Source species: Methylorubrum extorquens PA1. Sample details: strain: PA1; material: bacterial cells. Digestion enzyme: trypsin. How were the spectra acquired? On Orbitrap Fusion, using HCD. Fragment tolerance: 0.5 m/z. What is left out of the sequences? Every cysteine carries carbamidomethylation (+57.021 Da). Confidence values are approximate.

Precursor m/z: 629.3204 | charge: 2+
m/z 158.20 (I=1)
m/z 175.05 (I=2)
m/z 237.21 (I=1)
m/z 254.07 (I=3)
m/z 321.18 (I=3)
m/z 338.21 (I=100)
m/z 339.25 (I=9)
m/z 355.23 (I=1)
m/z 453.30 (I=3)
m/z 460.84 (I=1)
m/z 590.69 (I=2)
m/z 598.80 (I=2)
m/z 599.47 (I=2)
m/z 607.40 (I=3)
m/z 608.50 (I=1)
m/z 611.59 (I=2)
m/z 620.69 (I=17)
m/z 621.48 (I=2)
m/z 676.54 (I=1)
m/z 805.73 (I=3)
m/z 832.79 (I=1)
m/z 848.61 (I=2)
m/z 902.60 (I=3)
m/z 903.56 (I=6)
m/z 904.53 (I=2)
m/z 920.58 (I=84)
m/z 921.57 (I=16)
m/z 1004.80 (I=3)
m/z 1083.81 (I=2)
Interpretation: PRTHAIEDYR
Probability: 99%
Formula: C54H84N18O17 | Matched intensity: 86% | Residues the ladder does not order: P1-R2, T3-I6
Marked peaks: 175.05 -> y1, 254.07 -> b2, 321.18 -> y2-NH3, 338.21 -> y2, 453.30 -> y3, 620.69 -> prec-H2O++, 676.54 -> b6, 805.73 -> b7, 902.60 -> b8-H2O, 920.58 -> b8, 921.57 -> b8 isotope, 1004.80 -> y8